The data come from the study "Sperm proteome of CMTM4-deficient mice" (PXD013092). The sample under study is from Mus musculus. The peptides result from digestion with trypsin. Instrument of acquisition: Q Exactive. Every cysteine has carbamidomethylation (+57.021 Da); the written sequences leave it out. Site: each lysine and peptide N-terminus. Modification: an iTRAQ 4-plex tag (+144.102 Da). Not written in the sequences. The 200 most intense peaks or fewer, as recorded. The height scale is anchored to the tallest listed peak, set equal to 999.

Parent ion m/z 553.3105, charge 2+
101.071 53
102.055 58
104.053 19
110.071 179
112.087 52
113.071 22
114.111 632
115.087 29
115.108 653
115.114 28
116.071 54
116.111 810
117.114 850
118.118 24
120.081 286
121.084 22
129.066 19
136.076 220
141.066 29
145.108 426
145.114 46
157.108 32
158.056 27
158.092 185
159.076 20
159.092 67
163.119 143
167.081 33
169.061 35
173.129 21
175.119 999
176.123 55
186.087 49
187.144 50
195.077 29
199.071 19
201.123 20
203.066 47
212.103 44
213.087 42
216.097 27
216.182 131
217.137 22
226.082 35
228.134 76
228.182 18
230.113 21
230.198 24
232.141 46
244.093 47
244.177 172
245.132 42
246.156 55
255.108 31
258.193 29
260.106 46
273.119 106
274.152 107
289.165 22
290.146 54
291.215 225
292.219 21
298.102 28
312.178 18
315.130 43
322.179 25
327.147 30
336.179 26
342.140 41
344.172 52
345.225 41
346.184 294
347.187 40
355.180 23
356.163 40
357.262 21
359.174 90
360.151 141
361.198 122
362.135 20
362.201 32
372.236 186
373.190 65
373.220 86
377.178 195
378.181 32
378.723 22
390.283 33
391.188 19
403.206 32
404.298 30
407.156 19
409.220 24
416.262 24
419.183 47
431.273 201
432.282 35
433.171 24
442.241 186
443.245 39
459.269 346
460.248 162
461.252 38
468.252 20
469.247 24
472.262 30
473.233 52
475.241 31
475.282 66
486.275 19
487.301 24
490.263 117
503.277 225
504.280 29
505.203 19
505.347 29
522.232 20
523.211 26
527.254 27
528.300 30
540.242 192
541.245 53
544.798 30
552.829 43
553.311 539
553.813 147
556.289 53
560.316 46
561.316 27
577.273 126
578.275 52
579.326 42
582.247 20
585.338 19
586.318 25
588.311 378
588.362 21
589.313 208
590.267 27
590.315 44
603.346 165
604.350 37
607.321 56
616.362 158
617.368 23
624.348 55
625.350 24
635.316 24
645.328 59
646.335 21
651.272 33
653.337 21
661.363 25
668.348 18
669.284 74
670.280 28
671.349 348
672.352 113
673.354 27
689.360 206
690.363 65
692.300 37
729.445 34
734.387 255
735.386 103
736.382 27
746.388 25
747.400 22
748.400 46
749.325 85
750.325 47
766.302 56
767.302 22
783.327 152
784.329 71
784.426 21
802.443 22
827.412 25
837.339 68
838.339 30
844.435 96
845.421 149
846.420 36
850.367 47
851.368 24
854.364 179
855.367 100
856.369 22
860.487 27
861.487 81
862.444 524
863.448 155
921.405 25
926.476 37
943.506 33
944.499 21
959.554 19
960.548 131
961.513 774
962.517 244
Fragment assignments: 175.119 = y1+, 290.146 = y2+, 377.178 = y3+, 490.263 = y4+, 603.346 = y5+, 734.387 = y6+, 862.444 = y7+, 244.177 = b1+, 372.236 = b2+, 503.277 = b3+, 616.362 = b4+, 729.445 = b5+, 157.108 = y1-H2O+, 158.092 = y1-NH3+, 273.119 = y2-NH3+, 360.151 = y3-NH3+, 473.233 = y4-NH3+, 585.338 = y5-H2O+, 586.318 = y5-NH3+, 844.435 = y7-H2O+, 845.421 = y7-NH3+, 216.182 = a1+, 475.282 = a3+, 588.362 = a4+, 544.798 = p-NH3++, 553.311 = p++, 373.190 = internal QML, 486.275 = internal QMLL, 101.071 = Imm-Q, 104.053 = Imm-M, 112.087 = Imm-R-NH3, 145.108 = whole tag, 114.111 = reporter ion, 115.108 = reporter ion, 115.114 = reporter ion, 116.111 = reporter ion, 117.114 = reporter ion, 118.118 = reporter ion isotope, 176.123 = y1+ isotope, 378.181 = y3+ isotope, 504.280 = b3+ isotope, 553.813 = p++ isotope, 604.350 = y5+ isotope, 617.368 = b4+ isotope, 735.386 = y6+ isotope, 846.420 = y7-NH3+ isotope, 863.448 = y7+ isotope
Potential peptides:
#1 VQMLLSDR (0.99)
Mods: only the fixed ones; Chemical formula: C44[13C]3H84N13[15N]O14S; Theoretical neutral mass: 1104.6083 Da; Matched intensity: 47%; Neutral mass: 1104.606 Da; Order taken from the database: none